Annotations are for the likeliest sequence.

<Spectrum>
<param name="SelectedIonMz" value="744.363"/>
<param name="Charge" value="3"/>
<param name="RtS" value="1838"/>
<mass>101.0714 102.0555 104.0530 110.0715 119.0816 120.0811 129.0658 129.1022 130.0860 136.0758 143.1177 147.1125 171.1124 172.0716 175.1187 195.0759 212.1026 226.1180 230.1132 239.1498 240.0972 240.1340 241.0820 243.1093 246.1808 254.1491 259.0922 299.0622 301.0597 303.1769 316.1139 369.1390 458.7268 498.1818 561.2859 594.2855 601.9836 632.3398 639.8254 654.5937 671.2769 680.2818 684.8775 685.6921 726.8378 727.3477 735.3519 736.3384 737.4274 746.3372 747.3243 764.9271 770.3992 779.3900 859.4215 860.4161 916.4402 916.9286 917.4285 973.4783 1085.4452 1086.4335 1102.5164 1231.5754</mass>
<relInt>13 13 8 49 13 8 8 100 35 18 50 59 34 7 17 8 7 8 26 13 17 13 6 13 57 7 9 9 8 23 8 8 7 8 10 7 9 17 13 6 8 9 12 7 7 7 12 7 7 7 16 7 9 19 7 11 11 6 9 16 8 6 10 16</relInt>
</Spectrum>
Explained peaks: 147.1125 y1 +K, 246.1808 y2 +V, 561.2859 y5 +AED, 779.3900 y7 +FA, 916.4402 y8 +H, 458.7268 y8++, 973.4783 y9 +G, 1102.5164 y10 +E, 171.1124 b2 +AV, 726.8378 b14++, 129.1022 y1-H2O, 130.0860 y1-NH3, 254.1491 b3-H2O, 143.1177 a2, 172.0716 int. GN, 212.1026 int. TQ-H2O, 230.1132 int. TQ, 241.0820 int. EE-H2O, 243.1093 int. GNA, 259.0922 int. EE, 316.1139 int. EEG, 101.0714 imm(Q), 102.0555 imm(E), 104.0530 imm(M), 110.0715 imm(H), 120.0811 imm(F)
Sequence: AVTQKGNAMVEEGHFAAEDVK
Confidence: 0.90
Other possibilities: none close
Modifications: none | Matched intensity: 60% | Bonds covered: 8 of 20 | Protein's organism: Homo sapiens | Precursor neutral mass: 2230.067 Da | Residues the ladder does not order: A1-V2, T3-E11, F15-A16, A17-D19

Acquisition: The sample comes from Homo sapiens. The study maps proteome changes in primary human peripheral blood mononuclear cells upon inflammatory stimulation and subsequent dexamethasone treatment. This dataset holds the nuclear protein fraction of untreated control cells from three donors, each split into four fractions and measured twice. Recorded for this sample: material: peripheral blood mononuclear cells; treatment: untreated control; extract: nuclear proteins; method: Q Exactive LC-MS/MS. The protease here was trypsin. Fragmentation was carried out by HCD.